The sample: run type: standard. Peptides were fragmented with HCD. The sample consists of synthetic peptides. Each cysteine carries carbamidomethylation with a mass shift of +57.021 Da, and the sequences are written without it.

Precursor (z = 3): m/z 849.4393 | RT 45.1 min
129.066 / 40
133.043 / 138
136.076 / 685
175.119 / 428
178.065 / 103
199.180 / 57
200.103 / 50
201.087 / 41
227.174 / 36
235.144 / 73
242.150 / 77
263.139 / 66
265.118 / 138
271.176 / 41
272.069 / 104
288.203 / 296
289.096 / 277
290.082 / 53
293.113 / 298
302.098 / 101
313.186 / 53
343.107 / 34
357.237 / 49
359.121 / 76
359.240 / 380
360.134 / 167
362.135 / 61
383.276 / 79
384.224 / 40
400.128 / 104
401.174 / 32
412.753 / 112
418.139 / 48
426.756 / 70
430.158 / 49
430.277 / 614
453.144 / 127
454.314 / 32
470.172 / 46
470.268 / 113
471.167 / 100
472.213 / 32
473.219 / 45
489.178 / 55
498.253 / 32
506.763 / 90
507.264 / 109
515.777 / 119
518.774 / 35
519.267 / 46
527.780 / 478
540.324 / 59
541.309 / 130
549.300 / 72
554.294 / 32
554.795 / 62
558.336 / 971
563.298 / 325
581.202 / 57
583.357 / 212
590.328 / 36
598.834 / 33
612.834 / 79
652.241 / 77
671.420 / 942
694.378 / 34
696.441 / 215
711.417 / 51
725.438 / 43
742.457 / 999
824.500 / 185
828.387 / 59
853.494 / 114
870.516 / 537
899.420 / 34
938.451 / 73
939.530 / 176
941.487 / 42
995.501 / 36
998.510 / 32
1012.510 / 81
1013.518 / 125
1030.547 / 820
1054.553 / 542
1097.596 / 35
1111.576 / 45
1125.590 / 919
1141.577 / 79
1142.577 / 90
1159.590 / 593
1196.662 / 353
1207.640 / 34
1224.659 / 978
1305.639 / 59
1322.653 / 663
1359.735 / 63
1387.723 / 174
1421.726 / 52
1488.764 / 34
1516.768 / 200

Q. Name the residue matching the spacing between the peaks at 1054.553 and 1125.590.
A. The step is 71.037; alanine (A) has residue mass 71.037 and matches it.

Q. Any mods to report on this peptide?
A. No, nothing to report.

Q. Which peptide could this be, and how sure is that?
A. ILRAELQDDAVYECQAIQAAIR - 0.99

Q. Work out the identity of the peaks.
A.
C(cam) immonium	133.043
Y immonium	136.076
y1	175.119
a2	199.180
internal-QA	200.103
internal-AE	201.087
b2	227.174
internal-VY-28	235.144
internal-LQ	242.150
internal-VY	263.139
internal-YE-28	265.118
y2-17	271.176
internal-EC-18	272.069
y2	288.203
internal-CQ	289.096
internal-EC	290.082
internal-YE	293.113
internal-DDA	302.098
internal-QAI	313.186
internal-QDD	359.121
y3	359.240
internal-CQA	360.134
b3	383.276
internal-AIQA	384.224
internal-ECQ-18	400.128
b7^2	412.753
internal-ECQ	418.139
internal-QDDA	430.158
y4	430.277
internal-YEC	453.144
b4	454.314
b8^2	470.268
internal-CQAI	473.219
internal-ECQA	489.178
y9-17^2	507.264
y9^2	515.777
b9-18^2	518.774
b9-17^2	519.267
b9^2	527.780
y5-17	541.309
b10-18^2	554.294
y5	558.336
b10^2	563.298
internal-YECQ	581.202
b5	583.357
b11^2	612.834
y6	671.420
b6	696.441
y7-17	725.438
y7	742.457
b7	824.500
y8-17	853.494
y8	870.516
b16^2	938.451
b8	939.530
y9-17	1013.518
y9	1030.547
b9	1054.553
a10	1097.596
b10	1125.590
y10-18	1141.577
y10-18 iso1	1142.577
y10	1159.590
a11	1196.662
b11-17	1207.640
b11	1224.659
y11	1322.653
a12	1359.735
b12	1387.723
y12	1421.726
a13	1488.764
b13	1516.768

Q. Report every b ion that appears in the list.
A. b2, b3, b4, b5, b6, b7, b8, b9, b10, b11, b12, b13 and b16.

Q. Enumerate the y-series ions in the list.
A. y1, y2, y3, y4, y5, y6, y7, y8, y9, y10, y11 and y12.

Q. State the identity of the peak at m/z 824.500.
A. The signal at m/z 824.500 corresponds to b7, namely the first 7 residues (ILRAELQ), charge 1+.

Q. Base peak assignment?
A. For m/z 742.457, the assignment is y7: the last 7 residues (AIQAAIR), charge 1+.